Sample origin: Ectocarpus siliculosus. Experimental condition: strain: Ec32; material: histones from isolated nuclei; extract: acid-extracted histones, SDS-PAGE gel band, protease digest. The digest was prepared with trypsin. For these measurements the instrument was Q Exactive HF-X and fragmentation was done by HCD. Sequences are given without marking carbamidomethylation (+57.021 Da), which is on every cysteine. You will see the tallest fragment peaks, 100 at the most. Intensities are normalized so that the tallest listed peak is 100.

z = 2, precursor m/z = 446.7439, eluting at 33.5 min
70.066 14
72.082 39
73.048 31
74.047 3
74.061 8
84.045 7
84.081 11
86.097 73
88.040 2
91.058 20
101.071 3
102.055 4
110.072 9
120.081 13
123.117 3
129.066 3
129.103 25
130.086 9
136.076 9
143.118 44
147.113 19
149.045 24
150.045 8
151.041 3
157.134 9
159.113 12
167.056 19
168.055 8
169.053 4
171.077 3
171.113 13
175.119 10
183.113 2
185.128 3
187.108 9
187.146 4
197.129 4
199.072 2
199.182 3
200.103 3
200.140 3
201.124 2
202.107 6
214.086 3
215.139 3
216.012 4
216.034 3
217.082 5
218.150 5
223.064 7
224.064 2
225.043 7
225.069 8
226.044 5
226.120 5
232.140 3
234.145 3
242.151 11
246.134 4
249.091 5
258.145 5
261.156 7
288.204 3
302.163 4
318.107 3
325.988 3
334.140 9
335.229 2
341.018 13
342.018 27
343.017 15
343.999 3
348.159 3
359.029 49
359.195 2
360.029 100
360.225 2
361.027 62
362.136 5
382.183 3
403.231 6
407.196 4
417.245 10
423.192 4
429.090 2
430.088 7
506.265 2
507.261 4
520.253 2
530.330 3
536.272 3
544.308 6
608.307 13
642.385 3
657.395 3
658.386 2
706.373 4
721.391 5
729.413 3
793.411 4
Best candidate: VSGLLM[Oxidation]EK (confidence 99%)
Error: -0.3 ppm; Matched intensity: 24%; Bonds covered: 5 of 7; Protein match: Phosphoglycerate kinase (Esi_0070_0078, D8LS78); Residues: 179-186; Stretches of unproven order: G3-L4, M6-E7
Fragment ions: 86.097 [imm. L/I], 72.082 [imm. V], 129.103 [y1-H2O], 147.113 [y1], 159.113 [a2], 84.081 [imm. K-NH3], 130.086 [y1-NH3], 187.108 [b2], 84.045 [imm. E-H2O], 258.145 [y2-H2O], 226.120 [b3-H2O], 706.373 [y6], 793.411 [y7], 102.055 [imm. E], 423.192 [y3], 536.272 [y4], 729.413 [y7-CH4SO], 642.385 [y6-CH4SO]
Probably mixed in: GLITM[Oxidation]VNK, charge 2, m/z 446.25; its peaks: 171.113 [b2], 261.156 [y2], 360.225 [y3], 507.261 [y4], 608.307 [y5], 721.391 [y6]